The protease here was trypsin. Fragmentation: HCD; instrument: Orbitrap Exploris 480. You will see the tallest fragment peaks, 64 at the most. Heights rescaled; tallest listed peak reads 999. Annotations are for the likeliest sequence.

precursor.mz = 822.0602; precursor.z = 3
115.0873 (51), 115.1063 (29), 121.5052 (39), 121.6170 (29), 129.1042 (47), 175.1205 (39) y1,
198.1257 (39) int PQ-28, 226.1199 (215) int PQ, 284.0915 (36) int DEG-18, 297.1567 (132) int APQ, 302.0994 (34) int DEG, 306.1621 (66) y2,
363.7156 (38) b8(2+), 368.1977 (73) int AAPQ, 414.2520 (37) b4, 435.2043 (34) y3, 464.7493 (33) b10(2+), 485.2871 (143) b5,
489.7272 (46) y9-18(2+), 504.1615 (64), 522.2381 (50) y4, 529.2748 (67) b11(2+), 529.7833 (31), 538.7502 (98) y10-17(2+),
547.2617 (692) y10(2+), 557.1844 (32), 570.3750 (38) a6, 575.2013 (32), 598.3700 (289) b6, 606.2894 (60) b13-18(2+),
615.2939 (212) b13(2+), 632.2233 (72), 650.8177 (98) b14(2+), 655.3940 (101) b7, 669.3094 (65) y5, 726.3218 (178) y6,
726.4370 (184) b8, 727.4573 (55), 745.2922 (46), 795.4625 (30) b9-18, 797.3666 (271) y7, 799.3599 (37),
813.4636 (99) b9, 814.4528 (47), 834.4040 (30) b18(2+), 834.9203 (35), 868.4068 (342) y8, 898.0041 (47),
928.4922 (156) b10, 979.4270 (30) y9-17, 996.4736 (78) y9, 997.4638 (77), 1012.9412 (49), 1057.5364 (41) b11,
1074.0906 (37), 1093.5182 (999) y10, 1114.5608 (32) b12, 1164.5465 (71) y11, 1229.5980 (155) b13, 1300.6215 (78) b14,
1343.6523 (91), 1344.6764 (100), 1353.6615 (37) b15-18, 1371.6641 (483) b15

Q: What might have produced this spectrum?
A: RGSLALGASDEGDAAPQAAGFSEMR, probability 0.99